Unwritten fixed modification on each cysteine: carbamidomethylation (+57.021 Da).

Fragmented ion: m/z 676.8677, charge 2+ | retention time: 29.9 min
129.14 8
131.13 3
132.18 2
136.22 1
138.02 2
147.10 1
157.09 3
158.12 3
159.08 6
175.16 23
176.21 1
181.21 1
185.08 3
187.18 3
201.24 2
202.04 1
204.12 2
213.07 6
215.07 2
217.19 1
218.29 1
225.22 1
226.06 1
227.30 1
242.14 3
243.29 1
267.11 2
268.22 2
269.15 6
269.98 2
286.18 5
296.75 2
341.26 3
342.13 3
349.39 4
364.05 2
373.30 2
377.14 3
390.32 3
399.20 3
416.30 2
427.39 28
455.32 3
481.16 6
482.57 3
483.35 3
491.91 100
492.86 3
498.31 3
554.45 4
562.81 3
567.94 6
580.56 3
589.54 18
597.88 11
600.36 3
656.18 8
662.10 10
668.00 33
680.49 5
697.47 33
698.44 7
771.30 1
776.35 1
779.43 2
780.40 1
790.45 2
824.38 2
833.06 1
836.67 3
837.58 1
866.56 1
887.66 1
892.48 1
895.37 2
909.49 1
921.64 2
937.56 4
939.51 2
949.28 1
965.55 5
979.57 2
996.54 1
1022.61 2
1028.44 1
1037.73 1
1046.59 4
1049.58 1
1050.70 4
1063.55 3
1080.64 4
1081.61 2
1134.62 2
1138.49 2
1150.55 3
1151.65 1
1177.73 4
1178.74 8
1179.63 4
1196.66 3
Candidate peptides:
  ASPDERPALLQR	99%
Elemental formula: C57H97N19O19
Theoretical neutral mass: 1351.7208 Da
Precursor mass error: +0.0 ppm
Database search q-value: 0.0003
Source protein: Serine--tRNA ligase (serS, A0R638)
Position in protein: 62-73
Taxon: Mycolicibacterium smegmatis
Precursor neutral mass: 1351.721 Da
Interpreted peaks:
175.16	y1
416.30	y3
600.36	y5
697.47	y6
427.39	y7++
491.91	y8++
597.88	y10++
159.08	b2
656.18	b6
824.38	b8
937.56	b9
1050.70	b10
1178.74	b11
157.09	y1-H2O
158.12	y1-NH3
286.18	y2-NH3
399.20	y3-NH3
680.49	y6-NH3
965.55	y8-NH3
1080.64	y9-NH3
1177.73	y10-NH3
131.13	a2
1022.61	a10
668.00	precursor-H2O++
698.44	y6 M+1
1081.61	y9-NH3 M+1
1179.63	b11 M+1

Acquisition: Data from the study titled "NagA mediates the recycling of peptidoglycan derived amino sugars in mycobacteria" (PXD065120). The sample comes from Mycolicibacterium smegmatis. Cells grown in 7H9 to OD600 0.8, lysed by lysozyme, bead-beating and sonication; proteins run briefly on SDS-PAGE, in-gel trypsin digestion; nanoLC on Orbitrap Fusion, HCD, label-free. Recorded for this sample: material: whole cells; medium: Middlebrook 7H9; time: mid-exponential phase (OD600 0.8); genotype: nagA deletion mutant. The proteins had been digested by trypsin. Instrument used: Orbitrap Fusion. Low-resolution MS/MS; allow 0.5 m/z on fragment masses.